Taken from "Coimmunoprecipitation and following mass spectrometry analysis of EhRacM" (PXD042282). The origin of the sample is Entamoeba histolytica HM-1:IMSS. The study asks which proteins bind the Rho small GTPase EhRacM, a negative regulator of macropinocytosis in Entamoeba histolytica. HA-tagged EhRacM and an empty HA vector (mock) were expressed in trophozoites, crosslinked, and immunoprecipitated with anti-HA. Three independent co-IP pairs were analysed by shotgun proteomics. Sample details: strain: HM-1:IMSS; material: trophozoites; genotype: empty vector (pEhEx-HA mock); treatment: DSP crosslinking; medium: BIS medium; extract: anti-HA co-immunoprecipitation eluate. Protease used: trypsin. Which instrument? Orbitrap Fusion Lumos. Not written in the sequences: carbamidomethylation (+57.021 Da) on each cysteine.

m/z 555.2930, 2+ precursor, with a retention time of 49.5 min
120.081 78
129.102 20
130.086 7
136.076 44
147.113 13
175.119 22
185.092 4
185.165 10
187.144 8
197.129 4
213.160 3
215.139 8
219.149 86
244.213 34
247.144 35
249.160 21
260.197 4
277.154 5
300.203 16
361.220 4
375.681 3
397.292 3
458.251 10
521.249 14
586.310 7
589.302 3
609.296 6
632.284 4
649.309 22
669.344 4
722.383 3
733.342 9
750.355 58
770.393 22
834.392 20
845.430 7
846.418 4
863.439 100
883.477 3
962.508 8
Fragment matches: 175.12 y1 +R | 361.22 y3 +SV | 521.25 y4 +C | 649.31 y5 +Q | 750.36 y6 +T | 375.68 y6++ | 863.44 y7 +L | 962.51 y8 +V | 247.14 b2 +FV | 632.28 y5-NH3 | 845.43 y7-H2O | 846.42 y7-NH3 | 219.15 a2 | 185.17 internal VL-CO | 187.14 internal LT-CO | 197.13 internal LT-H2O | 213.16 internal VL | 215.14 internal LT | 120.08 immonium F
Potential peptides:
* FVLTQCSVR [0.99]
Matched intensity: 65% | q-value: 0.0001 | Precursor neutral mass: 1108.571 Da | Residues the ladder does not order: S7-V8